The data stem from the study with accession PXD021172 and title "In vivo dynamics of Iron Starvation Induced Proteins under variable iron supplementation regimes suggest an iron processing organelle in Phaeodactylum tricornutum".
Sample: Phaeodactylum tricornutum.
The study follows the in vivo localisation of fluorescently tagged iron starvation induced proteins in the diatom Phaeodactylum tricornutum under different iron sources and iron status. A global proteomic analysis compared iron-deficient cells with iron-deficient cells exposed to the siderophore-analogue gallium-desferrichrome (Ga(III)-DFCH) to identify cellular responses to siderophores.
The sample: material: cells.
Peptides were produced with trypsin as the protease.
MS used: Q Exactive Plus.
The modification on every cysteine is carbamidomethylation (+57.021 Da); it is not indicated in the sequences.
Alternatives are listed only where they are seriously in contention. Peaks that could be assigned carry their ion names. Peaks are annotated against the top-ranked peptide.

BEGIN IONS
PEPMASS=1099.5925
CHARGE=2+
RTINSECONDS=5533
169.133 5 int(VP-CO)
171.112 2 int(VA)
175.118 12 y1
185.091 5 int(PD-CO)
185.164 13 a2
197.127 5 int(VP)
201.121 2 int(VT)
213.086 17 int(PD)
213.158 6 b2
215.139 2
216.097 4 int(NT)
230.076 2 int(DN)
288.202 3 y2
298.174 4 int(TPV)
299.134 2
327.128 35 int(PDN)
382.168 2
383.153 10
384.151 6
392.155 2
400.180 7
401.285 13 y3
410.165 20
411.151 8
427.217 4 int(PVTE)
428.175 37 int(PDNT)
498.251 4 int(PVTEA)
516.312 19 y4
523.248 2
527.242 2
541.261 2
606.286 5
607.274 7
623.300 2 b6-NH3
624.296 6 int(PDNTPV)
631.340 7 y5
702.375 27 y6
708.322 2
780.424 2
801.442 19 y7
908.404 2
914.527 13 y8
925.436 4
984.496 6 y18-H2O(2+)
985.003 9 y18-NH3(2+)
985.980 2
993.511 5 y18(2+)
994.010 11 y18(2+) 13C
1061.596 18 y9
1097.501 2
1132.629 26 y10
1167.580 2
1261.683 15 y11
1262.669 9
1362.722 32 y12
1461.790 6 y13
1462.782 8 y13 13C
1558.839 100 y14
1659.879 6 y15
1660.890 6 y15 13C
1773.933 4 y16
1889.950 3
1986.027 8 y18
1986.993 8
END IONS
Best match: IVPDNTPVTEAFLVADDILR
Confidence: confident, 99%
PTMs: none
Chemical formula: C99H160N24O32
Calculated mass: 2197.1630 Da
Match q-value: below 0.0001
From protein: Cell division protein FtsZ (PHATRDRAFT_56595, B7G5F6)
Location: 232-251
Protein's organism: Phaeodactylum tricornutum
Order taken from the database: I1-V2, P3-D4